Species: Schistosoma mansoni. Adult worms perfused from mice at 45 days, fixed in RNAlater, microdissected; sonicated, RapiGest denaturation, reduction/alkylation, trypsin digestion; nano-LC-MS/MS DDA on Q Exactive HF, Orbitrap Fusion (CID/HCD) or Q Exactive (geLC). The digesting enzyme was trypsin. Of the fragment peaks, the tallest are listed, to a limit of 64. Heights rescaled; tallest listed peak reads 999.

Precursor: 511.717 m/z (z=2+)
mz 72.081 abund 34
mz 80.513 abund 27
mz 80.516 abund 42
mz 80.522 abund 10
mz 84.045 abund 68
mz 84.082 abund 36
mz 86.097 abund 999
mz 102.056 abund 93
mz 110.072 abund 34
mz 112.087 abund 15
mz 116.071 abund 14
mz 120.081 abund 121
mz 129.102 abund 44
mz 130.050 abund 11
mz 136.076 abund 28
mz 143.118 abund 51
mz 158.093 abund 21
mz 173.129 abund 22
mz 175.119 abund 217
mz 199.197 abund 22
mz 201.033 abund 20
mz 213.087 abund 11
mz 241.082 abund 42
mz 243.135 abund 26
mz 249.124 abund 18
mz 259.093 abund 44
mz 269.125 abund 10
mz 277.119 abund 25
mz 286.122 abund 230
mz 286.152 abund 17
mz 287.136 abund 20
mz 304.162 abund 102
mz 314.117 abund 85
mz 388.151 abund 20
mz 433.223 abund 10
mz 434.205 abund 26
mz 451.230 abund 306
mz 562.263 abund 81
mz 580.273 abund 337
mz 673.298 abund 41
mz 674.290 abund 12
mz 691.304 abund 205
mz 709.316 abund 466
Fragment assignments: 175.119 [y1] | 304.162 [y2] | 451.230 [y3] | 580.273 [y4] | 709.316 [y5] | 201.033 [b2] | 314.117 [b3] | 158.093 [y1-NH3] | 286.152 [y2-H2O] | 287.136 [y2-NH3] | 433.223 [y3-H2O] | 434.205 [y3-NH3] | 562.263 [y4-H2O] | 691.304 [y5-H2O] | 286.122 [a3] | 241.082 [EE-H2O internal] | 243.135 [IE internal] | 249.124 [EF-CO internal] | 259.093 [EE internal] | 277.119 [EF internal] | 84.045 [imm E-H2O] | 86.097 [imm L/I] | 102.056 [imm E] | 112.087 [imm R-NH3] | 120.081 [imm F]
Suggested sequence: C(+39.99)GIEEFER (0.75)